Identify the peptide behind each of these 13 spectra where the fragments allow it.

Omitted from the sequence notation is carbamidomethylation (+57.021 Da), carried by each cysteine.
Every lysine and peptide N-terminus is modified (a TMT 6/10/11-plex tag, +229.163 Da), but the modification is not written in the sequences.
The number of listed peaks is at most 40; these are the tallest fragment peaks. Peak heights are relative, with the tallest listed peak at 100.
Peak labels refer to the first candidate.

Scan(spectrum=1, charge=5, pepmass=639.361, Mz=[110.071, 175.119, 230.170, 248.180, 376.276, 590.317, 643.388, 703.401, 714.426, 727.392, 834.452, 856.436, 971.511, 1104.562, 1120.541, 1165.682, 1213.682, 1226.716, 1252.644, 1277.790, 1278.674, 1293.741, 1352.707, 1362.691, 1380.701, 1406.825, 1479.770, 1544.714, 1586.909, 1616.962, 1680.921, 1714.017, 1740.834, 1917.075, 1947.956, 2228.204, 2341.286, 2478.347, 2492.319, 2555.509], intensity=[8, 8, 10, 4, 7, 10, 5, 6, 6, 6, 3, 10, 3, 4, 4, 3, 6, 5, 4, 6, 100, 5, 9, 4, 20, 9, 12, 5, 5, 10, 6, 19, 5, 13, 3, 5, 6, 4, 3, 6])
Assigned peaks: 230.17 cleaved tag; 376.28 y1; 1165.68 y6; 1252.64 b8; 1293.74 y7; 1352.71 a9; 1362.69 b9-H2O; 1380.70 b9; 1406.83 y8; 1479.77 b10; 1616.96 y10; 1714.02 y11
Putative peptide: SDSDKSSSQVPPILQETDKSK
Confidence in the match: highly likely
Could also be: nothing close
Protein: Protein LYRIC (MTDH, Q86UE4); Position in protein: 527-547; Observed mass: 3191.769 Da; Residues the ladder does not order: S1-S8, P12-I13, E16-S20

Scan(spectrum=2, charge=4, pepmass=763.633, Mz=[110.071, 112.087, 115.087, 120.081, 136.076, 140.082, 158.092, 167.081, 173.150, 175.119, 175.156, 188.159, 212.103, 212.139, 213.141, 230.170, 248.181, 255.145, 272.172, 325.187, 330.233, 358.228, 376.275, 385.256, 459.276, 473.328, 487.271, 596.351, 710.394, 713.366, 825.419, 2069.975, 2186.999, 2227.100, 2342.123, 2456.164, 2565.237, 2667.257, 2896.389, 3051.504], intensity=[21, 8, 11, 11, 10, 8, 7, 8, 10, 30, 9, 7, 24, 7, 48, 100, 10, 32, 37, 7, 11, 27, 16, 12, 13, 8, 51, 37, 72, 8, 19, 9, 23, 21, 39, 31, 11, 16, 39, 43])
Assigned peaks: 112.09 imm(R-NH3); 158.09 y1-NH3; 175.12 y1; 212.10 int. GPG; 230.17 cleaved tag; 255.15 y2-NH3; 272.17 y2; 325.19 int. GPGL; 385.26 y3; 596.35 y6; 2456.16 b20; 2667.26 b23; 3051.50 p
Putative peptide: SPGEPQETCSGTEVERPRQTGPGLPR
Confidence in the match: about even
Could also be: nothing close
Observed mass: 3050.503 Da

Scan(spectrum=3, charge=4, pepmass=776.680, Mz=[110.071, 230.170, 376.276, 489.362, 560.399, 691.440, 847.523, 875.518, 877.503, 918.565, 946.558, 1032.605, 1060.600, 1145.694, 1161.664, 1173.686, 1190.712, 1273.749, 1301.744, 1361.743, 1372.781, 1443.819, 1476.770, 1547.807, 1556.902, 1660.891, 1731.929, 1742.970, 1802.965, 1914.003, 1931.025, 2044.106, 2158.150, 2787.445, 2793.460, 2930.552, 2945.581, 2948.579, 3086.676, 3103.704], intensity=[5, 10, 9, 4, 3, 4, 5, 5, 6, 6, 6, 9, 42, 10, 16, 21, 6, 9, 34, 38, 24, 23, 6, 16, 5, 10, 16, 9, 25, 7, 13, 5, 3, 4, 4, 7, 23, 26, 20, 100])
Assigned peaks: 230.17 cleaved tag; 376.28 y1; 489.36 y2; 560.40 y3; 691.44 y4; 847.52 a3; 875.52 b3; 877.50 y6; 918.57 a4; 946.56 b4; 1032.61 a5; 1060.60 b5; 1145.69 a6; 1161.66 y8; 1173.69 b6; 1273.75 a7; 1301.74 b7; 1361.74 y10; 1372.78 b8; 1443.82 b9; 1476.77 y11; 1547.81 y12; 1556.90 b10; 1660.89 y13; 1731.93 y14; 1742.97 b12; 1802.97 y15; 1914.00 y16-NH3; 1931.03 y16; 2044.11 y17; 2158.15 y18; 3103.70 p
Putative peptide: KQCANLQAAIADAEQRGEMALK
Confidence in the match: almost certain
Could also be: nothing close
Observed mass: 3102.691 Da; Residues the ladder does not order: K1-C3, A13-E14, Q15-R16, G17-E18

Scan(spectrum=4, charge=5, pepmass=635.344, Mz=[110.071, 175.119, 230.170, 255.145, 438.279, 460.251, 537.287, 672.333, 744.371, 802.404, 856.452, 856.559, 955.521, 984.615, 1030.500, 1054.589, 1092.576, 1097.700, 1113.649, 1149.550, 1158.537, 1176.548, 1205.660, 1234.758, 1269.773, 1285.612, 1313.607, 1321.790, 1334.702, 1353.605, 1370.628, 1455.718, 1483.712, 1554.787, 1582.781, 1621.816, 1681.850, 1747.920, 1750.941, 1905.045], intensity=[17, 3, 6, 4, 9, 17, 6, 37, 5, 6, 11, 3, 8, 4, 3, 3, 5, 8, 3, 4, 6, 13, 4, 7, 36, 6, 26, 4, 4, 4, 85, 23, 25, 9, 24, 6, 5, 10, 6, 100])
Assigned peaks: 110.07 imm(H); 175.12 y1; 230.17 cleaved tag; 802.40 b10-H2O++; 856.56 y5; 984.62 y6; 1092.58 b5; 1097.70 y7; 1205.66 b6; 1234.76 y8; 1321.79 y9; 1334.70 b7; 1621.82 b10
Putative peptide: ESCEKLETADETSHLQPLNKR
Confidence in the match: highly likely
Could also be: nothing close
Protein: Zinc finger ZZ-type and EF-hand domain-containing protein 1 (ZZEF1, O43149); Position in protein: 1439-1459; Observed mass: 3171.684 Da; Residues the ladder does not order: E1-K5, T8-D10, E11-T12, P17-K20

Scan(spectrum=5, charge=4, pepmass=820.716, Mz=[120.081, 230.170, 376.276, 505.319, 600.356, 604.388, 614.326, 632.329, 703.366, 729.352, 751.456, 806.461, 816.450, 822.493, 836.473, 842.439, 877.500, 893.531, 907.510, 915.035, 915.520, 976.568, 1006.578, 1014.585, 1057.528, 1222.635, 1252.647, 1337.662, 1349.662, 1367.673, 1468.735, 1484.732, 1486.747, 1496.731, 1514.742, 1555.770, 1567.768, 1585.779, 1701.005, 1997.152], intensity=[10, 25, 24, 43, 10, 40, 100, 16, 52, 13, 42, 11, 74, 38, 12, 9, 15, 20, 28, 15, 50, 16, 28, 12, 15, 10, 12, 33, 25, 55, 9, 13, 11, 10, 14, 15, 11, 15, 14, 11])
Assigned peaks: 230.17 cleaved tag; 614.33 y5; 632.33 b4; 703.37 b5; 729.35 y6; 816.45 b6; 842.44 y7; 915.04 b13++; 915.52 b7; 1014.59 b8; 1057.53 y9; 1701.01 b12; 1997.15 b15
Putative peptide: AAMEALVVEVTKQPAIISQLDPVNER
Confidence in the match: highly likely
Could also be: nothing close
Protein: ATP-dependent RNA helicase A (DHX9, Q08211); Position in protein: 1105-1130; Observed mass: 3278.835 Da; Residues the ladder does not order: A1-E4, E9-K12, P14-A15, S18-Q19, P22-R26

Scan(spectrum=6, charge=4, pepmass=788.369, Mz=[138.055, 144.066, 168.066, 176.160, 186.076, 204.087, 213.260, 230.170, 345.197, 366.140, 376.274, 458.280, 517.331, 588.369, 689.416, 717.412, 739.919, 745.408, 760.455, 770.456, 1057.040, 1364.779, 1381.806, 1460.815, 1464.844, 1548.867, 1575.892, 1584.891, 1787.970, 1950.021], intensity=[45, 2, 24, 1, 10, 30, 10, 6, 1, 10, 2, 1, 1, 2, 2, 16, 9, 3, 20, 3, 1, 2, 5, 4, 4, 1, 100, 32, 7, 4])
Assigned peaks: none
Putative peptide: unidentified
Observed mass: 3149.447 Da

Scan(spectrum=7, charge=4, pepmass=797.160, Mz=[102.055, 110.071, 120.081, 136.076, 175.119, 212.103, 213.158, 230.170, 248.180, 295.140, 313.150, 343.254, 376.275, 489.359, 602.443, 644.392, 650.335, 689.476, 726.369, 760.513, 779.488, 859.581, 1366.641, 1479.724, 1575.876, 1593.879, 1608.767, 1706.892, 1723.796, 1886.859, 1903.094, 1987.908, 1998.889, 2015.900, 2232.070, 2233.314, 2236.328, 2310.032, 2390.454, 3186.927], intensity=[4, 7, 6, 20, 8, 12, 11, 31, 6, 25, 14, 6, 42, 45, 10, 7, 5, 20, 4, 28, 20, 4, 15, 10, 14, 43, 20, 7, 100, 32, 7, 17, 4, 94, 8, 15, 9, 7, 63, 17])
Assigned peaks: none
Putative peptide: unassigned
Observed mass: 3184.611 Da

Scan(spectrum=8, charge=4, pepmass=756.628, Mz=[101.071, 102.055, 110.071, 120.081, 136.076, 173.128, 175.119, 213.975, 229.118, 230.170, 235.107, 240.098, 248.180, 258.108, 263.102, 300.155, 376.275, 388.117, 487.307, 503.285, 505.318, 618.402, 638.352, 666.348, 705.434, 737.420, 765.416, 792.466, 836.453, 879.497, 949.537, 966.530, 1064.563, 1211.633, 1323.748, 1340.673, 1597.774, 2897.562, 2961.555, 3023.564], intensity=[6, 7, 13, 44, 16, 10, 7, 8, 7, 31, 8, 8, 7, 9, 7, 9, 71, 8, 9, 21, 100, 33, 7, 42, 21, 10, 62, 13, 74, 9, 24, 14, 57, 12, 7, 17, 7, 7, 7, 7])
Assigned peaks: none
Putative peptide: none found
Observed mass: 3022.483 Da

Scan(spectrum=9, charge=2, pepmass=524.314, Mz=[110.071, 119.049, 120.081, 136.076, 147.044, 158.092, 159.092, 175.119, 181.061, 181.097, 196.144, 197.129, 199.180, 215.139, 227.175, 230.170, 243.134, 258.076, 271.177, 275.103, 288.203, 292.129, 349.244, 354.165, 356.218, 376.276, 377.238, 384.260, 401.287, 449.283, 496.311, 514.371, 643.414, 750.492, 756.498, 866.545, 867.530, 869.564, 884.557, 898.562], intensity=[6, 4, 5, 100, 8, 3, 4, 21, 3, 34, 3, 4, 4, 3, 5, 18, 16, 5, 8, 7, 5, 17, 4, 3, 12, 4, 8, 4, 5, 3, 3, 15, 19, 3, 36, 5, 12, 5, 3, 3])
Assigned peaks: none
Putative peptide: none found
Observed mass: 1046.613 Da

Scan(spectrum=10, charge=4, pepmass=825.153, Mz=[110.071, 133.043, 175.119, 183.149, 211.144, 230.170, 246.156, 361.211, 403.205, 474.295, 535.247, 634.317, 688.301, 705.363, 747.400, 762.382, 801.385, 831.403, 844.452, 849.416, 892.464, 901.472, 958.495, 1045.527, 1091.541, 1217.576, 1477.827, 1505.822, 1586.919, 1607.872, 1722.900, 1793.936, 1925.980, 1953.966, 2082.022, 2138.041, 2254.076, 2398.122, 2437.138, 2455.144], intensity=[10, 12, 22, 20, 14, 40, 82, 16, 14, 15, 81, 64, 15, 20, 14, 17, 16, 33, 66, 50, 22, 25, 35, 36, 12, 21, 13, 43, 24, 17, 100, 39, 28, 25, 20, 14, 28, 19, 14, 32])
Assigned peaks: 133.04 imm(C(cam)); 175.12 y1; 183.15 int. PL-CO; 211.14 int. PL; 230.17 cleaved tag; 246.16 y2; 361.21 b1; 474.30 b2; 535.25 y5; 705.36 b4; 747.40 y7; 762.38 b5; 831.40 b6-H2O; 844.45 y8; 849.42 b6; 901.47 y9; 958.50 y10; 1045.53 y11; 1091.54 b8; 1217.58 y13; 1477.83 a10; 1505.82 b10; 2138.04 b16; 2437.14 b20-NH3
Putative peptide: MLCAGSLEGKTDACQGDSGGPLVSSDAR
Confidence in the match: almost certain
Could also be: nothing close
Protein: Transmembrane protease serine 11E (TMPRSS11E, Q9UL52); Position in protein: 356-383; Observed mass: 3296.583 Da; Residues the ladder does not order: C3-A4, L7-E8, G9-K10, T11-Q15, L22-V23, S24-D26

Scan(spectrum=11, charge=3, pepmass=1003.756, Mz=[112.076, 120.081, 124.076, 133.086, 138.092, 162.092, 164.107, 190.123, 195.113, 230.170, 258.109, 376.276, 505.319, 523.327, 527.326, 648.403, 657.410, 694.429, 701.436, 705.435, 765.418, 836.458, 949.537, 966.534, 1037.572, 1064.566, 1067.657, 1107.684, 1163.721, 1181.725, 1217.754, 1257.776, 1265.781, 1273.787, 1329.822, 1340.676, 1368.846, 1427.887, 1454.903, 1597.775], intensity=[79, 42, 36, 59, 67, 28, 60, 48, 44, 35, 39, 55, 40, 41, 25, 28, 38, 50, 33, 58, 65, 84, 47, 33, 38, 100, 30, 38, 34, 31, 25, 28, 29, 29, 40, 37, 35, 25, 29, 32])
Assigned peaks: none
Putative peptide: not identified
Observed mass: 3008.246 Da

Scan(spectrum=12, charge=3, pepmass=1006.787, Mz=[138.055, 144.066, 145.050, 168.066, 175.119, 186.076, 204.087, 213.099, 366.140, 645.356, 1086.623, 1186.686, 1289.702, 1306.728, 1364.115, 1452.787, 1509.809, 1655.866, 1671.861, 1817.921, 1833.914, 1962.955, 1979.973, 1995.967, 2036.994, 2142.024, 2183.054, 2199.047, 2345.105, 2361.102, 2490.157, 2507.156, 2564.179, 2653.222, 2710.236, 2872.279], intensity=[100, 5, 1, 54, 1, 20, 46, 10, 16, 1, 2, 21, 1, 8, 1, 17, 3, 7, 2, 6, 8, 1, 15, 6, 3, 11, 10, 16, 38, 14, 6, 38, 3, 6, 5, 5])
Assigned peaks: none
Putative peptide: unidentified
Observed mass: 3017.339 Da

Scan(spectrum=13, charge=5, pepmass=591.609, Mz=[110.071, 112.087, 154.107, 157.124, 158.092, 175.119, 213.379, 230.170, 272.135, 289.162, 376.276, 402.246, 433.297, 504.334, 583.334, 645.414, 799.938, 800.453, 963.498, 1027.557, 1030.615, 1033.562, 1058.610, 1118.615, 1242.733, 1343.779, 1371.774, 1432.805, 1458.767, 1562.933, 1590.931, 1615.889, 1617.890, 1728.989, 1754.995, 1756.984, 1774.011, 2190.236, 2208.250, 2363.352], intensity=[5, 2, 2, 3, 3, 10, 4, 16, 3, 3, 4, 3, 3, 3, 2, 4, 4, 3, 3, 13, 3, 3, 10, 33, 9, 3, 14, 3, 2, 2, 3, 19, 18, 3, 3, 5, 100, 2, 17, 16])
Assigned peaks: none
Putative peptide: unassigned
Observed mass: 2953.009 Da

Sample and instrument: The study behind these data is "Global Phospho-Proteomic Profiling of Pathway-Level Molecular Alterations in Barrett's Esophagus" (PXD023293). The sample was taken from Homo sapiens. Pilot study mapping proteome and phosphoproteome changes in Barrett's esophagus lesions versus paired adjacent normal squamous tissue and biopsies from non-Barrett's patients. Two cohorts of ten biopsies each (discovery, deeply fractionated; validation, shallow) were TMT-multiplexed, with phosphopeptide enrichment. Protease: trypsin. What were the spectra measured on? Q Exactive HF-X. Where isotope peaks gave a fragment's charge, it was converted to its singly charged m/z.